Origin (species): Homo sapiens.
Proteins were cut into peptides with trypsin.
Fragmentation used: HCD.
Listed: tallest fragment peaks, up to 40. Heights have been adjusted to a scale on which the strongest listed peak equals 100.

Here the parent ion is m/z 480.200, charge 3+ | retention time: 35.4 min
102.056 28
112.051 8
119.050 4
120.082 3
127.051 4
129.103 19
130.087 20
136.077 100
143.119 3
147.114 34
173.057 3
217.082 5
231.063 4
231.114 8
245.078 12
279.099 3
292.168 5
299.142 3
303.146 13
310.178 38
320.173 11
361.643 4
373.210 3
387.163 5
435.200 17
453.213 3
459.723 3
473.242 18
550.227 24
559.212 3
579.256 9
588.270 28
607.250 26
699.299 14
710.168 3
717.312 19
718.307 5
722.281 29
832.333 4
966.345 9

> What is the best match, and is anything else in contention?
YRDDGDEDYYK
Conf.: very strong, 99%
Could also be: none found

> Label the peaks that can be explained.
imm(E)	102.056
y1-H2O	129.103
y1-NH3	130.087
imm(Y)	136.077
y1	147.114
internal DG	173.057
internal DE-CO	217.082
internal DD	231.063
internal DE	245.078
internal DY	279.099
y2-H2O	292.168
b2-NH3	303.146
y2	310.178
b2	320.173
b6 2+	361.643
internal RDD	387.163
b3	435.200
y3	473.242
b4	550.227
a5	579.256
y4	588.270
b5	607.250
y5-H2O	699.299
y5	717.312
b6	722.281
y6	832.333
b8	966.345